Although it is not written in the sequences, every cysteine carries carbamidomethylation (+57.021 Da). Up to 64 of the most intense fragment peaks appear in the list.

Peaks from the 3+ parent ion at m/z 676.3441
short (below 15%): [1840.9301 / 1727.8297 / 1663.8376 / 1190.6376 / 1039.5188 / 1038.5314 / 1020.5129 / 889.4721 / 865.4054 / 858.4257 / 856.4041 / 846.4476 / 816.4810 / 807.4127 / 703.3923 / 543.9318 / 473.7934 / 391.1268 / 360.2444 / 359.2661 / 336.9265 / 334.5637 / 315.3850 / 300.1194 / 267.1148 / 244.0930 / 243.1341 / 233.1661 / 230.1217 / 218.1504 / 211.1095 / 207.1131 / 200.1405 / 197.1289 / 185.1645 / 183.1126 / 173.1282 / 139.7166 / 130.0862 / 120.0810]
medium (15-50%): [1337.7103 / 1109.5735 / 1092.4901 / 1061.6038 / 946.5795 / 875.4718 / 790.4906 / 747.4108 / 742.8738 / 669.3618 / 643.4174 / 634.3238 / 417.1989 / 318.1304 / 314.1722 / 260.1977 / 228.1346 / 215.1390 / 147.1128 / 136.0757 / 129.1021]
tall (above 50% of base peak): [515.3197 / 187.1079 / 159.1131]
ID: SVLNEM[Oxidation]FEDGVFKPTVAK
Probability: 99%
Modifications: oxidation on M6
Precursor mass error: +1.2 ppm
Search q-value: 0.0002
Protein's organism: Trichoplusia ni
Observed mass: 2026.010 Da
Ions assigned: 120.0810 -> immonium F, 129.1021 -> y1-H2O, 130.0862 -> y1-NH3, 147.1128 -> y1, 159.1131 -> y3++, 187.1079 -> b2, 200.1405 -> y2-H2O, 218.1504 -> y2, 228.1346 -> LN internal, 244.0930 -> NE internal, 391.1268 -> NEM[Oxidation] internal, 473.7934 -> y9++, 515.3197 -> y5, 643.4174 -> y6, 669.3618 -> y12++, 742.8738 -> y13++, 790.4906 -> y7, 807.4127 -> y14++, 946.5795 -> y9, 1061.6038 -> y10, 1190.6376 -> y11, 1337.7103 -> y12, 1663.8376 -> y15-CH4SO, 1727.8297 -> y15, 1840.9301 -> y16

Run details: Species listed for the study: Spodoptera frugiperda and Trichoplusia ni. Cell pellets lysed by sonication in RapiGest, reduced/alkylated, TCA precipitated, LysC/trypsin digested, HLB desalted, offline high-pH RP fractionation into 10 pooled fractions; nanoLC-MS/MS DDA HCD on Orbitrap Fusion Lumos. Sample conditions: strain: High Five; material: cells; extract: tryptic peptides, high pH reversed-phase prefractionated; method: MaxQuant Andromeda peak list, HCD FTMS. Protein digestion was performed with trypsin. The peak lists were processed by MaxQuant, which moves fragments of known charge to their 1+ m/z.